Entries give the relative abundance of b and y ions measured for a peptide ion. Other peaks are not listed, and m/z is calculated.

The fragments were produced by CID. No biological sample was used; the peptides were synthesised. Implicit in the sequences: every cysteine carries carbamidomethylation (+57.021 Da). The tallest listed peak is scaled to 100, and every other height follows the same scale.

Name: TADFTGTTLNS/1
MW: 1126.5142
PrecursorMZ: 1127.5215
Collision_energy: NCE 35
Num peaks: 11
535.272 2 y5
536.235 2 b5
592.294 16 y6
593.257 4 b6
693.341 23 y7
694.304 18 b7
795.352 35 b8
840.410 16 y8
908.436 100 b9
955.437 14 y9
1022.479 81 b10

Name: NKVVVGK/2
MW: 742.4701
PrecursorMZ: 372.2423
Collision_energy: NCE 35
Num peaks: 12
147.113 5 y1
204.134 14 y2
243.145 22 b2
303.203 15 y3
315.221 13 y6 2+
342.214 26 b3
402.271 42 y4
441.282 9 b4
501.340 100 y5
540.350 11 b5
597.372 7 b6
629.434 4 y6

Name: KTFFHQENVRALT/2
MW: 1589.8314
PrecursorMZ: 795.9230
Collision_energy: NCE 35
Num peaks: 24
377.218 1 b3
460.288 10 y4
516.749 2 b8 2+
524.287 4 b4
534.283 13 y9 2+
559.356 5 y5
607.817 7 y10 2+
644.333 16 b10 2+
661.346 15 b5
673.399 15 y6
679.852 10 b11 2+
681.352 15 y11 2+
731.875 38 y12 2+
736.394 100 b12 2+
789.404 1 b6
802.442 12 y7
918.447 6 b7
930.500 31 y8
1032.490 4 b8
1067.559 39 y9
1131.558 6 b9
1214.628 13 y10
1361.696 7 y11
1462.744 3 y12

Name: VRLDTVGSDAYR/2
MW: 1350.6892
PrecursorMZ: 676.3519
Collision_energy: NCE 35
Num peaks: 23
256.177 5 b2
338.182 2 y2
342.706 1 b6 2+
369.261 4 b3
409.219 75 y3
472.246 2 b9 2+
484.288 59 b4
507.764 1 b10 2+
524.246 3 y4
585.336 6 b5
611.278 6 y5
626.818 3 y11 2+
668.300 20 y6
684.404 5 b6
741.425 3 b7
767.368 11 y7
828.457 4 b8
868.416 80 y8
943.484 100 b9
983.443 10 y9
1014.521 14 b10
1096.527 23 y10
1177.585 15 b11

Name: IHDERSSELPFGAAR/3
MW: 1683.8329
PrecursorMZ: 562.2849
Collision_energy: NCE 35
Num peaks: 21
251.150 14 b2
309.672 32 y6 2+
366.177 9 b3
374.215 13 y4
413.196 3 b7 2+
477.717 18 b8 2+
521.283 18 y5
534.259 74 b9 2+
582.786 5 b10 2+
595.817 2 y11 2+
618.336 57 y6
656.320 4 b11 2+
660.339 19 y12 2+
684.831 2 b12 2+
717.852 100 y13 2+
720.349 1 b13 2+
731.420 3 y7
786.382 7 y14 2+
860.462 1 y8
954.428 6 b8
1067.512 16 b9

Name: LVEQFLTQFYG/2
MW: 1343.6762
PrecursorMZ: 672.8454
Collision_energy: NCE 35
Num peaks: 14
239.103 8 y2
342.202 2 b3
386.171 8 y3
470.261 5 b4
514.230 16 y4
615.277 84 y5
617.329 17 b5
728.361 14 y6
730.413 100 b6
831.461 18 b7
875.430 8 y7
959.520 17 b8
1003.488 4 y8
1106.588 36 b9

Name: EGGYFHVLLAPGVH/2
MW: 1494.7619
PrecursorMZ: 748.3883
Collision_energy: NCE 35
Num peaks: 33
244.093 2 b3
255.145 2 y2
312.167 5 y3
395.680 1 b7 2+
407.156 2 b4
409.219 78 y4
452.222 1 b8 2+
471.780 5 y9 2+
480.257 36 y5
508.764 3 b9 2+
544.282 2 b10 2+
545.314 5 y10 2+
554.225 2 b5
592.809 2 b11 2+
593.341 18 y6
621.319 3 b12 2+
626.846 10 y11 2+
655.356 9 y12 2+
670.854 6 b13 2+
683.867 21 y13 2+
691.283 31 b6
706.425 38 y7
790.352 32 b7
805.493 21 y8
903.436 21 b8
942.552 19 y9
1016.520 43 b9
1087.557 100 b10
1089.620 13 y10
1184.610 2 b11
1241.631 3 b12
1252.684 1 y11
1340.700 31 b13

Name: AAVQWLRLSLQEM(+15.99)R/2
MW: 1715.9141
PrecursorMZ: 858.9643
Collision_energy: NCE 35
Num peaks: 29
322.154 18 y2
370.208 4 b4
451.197 2 y3
469.782 1 b8 2+
513.298 3 b9 2+
524.782 2 y8 2+
556.288 6 b5
569.840 1 b10 2+
579.255 8 y4
581.324 5 y9 2+
633.870 3 b11 2+
669.372 7 b6
674.364 4 y10 2+
692.340 7 y5
698.391 9 b12 2+
738.393 4 y11 2+
771.909 4 b13 2+
779.372 17 y6
787.927 7 y12 2+
823.446 14 y13 2+
825.473 20 b7
892.456 11 y7
938.557 10 b8
1025.589 12 b9
1138.673 19 b10
1266.732 23 b11
1395.774 100 b12
1475.779 1 y11
1542.810 9 b13

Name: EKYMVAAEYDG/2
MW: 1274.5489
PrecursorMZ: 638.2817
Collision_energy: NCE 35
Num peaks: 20
191.066 3 y2
258.145 5 b2
326.162 4 b5 2+
354.130 18 y3
421.208 3 b3
461.721 2 b8 2+
483.172 22 y4
543.252 19 b9 2+
552.249 28 b4
554.209 30 y5
600.766 100 b10 2+
625.246 46 y6
651.317 15 b5
722.354 14 b6
724.315 13 y7
793.391 21 b7
855.355 4 y8
922.434 18 b8
1018.419 12 y9
1085.497 12 b9